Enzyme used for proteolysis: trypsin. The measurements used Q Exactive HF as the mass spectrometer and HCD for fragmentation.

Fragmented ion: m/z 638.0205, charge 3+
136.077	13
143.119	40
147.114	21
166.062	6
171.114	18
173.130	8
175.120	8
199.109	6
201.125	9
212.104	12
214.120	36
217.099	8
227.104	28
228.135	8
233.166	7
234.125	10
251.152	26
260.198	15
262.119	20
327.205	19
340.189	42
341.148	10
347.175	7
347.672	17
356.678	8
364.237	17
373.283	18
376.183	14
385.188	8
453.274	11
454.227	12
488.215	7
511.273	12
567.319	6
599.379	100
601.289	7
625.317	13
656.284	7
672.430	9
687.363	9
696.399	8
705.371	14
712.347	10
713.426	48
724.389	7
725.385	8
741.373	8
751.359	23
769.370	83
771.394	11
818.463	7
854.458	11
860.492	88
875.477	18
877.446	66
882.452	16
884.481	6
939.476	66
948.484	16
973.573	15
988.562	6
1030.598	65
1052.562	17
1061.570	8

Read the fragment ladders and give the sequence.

Charge 3+ and m/z 638.0205 put the neutral mass of the precursor at 1911.040 Da.

Reading the y ions from the C-terminus, with water plus a proton (19.018) as the start:
y1 147.114: +128.096 = K
y2 260.198: +113.084 = L/I
y3 373.283: +113.085 = L/I
y5 599.379: +226.096 = a gap, perhaps E + P
y6 713.426: +114.047 = N
y7 860.492: +147.066 = F
y8 973.573: +113.081 = L/I
y9 1030.598: +57.025 = G
MH+ exceeds the last y ion by 881.45, corresponding to a gap, left open

b ions: N-terminus first, starting mass one proton (1.007):
b2 251.152: +250.145 = a gap, perhaps H + L/I
b3 364.237: +113.085 = L/I
b4 511.273: +147.036 = M(+15.99)
b5 625.317: +114.044 = N
b6 712.347: +87.030 = S
b7 769.370: +57.023 = G
b8 882.452: +113.082 = L/I
b9 939.476: +57.024 = G
b10 1052.562: +113.086 = L/I

Reading, N- to C-terminus: {250.145}LM[+15.9949]NSGLGLFN{226.096}LLK (unresolved stretches are given as masses). L stands for leucine or isoleucine, which have the same mass.

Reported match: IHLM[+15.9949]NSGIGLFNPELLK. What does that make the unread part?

IH weighs 250.143, for the gap of 250.145.
PE weighs 226.095, for the gap of 226.096.
Its calculated mass is 1911.029 Da, and the precursor gives 1911.040.

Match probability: 99%
Fragment annotation: 147.114 [y1+], 260.198 [y2+], 373.283 [y3+], 599.379 [y5+], 713.426 [y6+], 860.492 [y7+], 973.573 [y8+], 1030.598 [y9+], 251.152 [b2+], 364.237 [b3+], 511.273 [b4+], 625.317 [b5+], 712.347 [b6+], 356.678 [b6++], 769.370 [b7+], 385.188 [b7++], 882.452 [b8+], 939.476 [b9+], 1052.562 [b10+], 696.399 [y6-NH3+], 347.672 [b6-H2O++], 705.371 [b7-CH4SO+], 751.359 [b7-H2O+], 376.183 [b7-H2O++], 875.477 [b9-CH4SO+], 988.562 [b10-CH4SO+], 741.373 [a7+], 854.458 [a8+], 143.119 [internal GI-CO], 171.114 [internal GI], 199.109 [internal PE-CO], 212.104 [internal NP], 227.104 [internal PE], 228.135 [internal GIG], 234.125 [internal FN-CO], 262.119 [internal FN], 340.189 [internal PEL], 341.148 [internal NPE], 453.274 [internal PELL], 488.215 [internal FNPE]